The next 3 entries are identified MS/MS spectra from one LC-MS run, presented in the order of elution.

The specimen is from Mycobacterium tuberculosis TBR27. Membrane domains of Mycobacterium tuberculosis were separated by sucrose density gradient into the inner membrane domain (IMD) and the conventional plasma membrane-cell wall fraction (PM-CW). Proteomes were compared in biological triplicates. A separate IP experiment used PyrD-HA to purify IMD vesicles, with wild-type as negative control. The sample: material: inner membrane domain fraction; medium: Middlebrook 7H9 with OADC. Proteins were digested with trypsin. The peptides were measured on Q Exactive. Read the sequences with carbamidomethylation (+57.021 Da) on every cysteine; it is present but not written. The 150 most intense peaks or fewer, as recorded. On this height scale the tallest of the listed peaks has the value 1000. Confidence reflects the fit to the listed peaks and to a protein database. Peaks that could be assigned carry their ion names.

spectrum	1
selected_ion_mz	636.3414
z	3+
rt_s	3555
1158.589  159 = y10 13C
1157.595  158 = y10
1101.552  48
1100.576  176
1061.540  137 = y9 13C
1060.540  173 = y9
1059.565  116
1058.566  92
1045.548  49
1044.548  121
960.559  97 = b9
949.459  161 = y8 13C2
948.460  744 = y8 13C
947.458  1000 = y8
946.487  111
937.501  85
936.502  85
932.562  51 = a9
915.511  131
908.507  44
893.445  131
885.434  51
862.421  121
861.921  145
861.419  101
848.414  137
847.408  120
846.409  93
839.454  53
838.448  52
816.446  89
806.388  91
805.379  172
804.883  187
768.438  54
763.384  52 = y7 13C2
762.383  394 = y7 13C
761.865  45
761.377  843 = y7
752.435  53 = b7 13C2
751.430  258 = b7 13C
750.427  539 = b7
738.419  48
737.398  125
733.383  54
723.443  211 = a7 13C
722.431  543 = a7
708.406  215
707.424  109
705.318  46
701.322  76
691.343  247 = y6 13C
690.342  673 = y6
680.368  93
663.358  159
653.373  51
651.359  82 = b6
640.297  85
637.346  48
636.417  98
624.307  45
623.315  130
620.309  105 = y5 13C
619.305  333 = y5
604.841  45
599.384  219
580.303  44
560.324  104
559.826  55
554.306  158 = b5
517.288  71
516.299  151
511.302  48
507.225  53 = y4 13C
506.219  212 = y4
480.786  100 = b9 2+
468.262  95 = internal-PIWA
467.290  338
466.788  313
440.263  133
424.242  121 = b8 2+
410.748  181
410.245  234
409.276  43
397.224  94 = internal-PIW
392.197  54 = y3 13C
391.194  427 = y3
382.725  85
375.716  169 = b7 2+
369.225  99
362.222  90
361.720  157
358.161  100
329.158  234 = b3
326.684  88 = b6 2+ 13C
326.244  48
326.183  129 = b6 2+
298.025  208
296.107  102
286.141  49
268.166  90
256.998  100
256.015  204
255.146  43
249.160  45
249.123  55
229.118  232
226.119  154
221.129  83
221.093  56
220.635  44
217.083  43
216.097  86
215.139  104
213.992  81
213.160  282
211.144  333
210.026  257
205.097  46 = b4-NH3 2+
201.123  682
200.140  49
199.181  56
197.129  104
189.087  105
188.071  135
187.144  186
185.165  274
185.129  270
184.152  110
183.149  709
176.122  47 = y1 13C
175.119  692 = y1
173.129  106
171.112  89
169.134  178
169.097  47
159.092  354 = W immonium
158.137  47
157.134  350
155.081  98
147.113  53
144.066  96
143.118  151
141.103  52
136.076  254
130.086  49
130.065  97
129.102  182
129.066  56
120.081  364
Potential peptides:
* DGRPKPVPIWAALDTDR: 99%

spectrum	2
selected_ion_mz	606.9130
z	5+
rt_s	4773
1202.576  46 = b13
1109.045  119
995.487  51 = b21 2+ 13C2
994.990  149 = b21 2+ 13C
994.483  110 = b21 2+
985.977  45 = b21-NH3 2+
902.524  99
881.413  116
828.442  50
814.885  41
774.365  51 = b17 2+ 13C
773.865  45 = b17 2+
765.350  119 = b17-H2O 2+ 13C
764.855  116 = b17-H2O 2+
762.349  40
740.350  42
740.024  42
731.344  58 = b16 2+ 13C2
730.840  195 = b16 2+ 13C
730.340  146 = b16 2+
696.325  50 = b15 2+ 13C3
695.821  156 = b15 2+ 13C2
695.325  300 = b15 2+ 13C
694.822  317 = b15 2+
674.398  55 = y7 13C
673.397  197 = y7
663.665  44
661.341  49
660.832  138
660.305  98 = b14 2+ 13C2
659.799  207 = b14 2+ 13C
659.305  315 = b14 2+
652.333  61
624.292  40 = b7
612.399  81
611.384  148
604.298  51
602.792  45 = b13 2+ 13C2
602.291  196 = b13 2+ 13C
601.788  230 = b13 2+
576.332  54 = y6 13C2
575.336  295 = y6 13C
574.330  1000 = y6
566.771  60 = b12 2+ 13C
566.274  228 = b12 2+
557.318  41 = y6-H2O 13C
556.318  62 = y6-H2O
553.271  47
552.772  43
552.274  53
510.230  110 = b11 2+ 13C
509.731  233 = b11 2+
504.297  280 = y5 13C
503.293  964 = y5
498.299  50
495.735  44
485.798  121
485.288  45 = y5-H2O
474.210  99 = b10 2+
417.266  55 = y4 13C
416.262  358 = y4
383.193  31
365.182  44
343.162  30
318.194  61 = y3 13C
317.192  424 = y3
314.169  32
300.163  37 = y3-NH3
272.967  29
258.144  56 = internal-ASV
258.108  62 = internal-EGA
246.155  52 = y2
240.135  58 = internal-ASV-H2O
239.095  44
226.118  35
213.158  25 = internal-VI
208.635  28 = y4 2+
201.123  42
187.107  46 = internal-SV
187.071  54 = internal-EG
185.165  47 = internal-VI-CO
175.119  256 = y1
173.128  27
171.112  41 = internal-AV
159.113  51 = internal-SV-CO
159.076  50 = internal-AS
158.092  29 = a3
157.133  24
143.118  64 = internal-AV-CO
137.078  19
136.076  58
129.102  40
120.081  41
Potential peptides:
* GGAMGHLHEGALADAASVDKVIDAAVASVAAR: 99%

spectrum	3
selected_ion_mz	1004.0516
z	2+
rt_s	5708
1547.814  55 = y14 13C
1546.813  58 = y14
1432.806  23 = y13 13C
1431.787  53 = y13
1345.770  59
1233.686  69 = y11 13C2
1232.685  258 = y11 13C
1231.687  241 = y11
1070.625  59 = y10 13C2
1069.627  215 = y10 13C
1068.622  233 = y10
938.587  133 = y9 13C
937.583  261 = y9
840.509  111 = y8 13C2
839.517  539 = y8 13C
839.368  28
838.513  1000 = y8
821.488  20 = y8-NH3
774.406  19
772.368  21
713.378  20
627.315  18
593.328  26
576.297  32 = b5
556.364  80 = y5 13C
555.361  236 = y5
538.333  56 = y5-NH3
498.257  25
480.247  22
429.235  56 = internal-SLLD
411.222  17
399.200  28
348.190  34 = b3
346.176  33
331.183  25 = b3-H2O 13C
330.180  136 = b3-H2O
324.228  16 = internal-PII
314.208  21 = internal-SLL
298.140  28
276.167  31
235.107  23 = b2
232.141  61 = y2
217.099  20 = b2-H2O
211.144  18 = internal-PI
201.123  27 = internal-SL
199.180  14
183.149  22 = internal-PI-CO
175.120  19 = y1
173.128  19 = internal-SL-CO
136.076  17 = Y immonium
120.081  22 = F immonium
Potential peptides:
* FSLLDSLYMVPSVPIIGR: 99%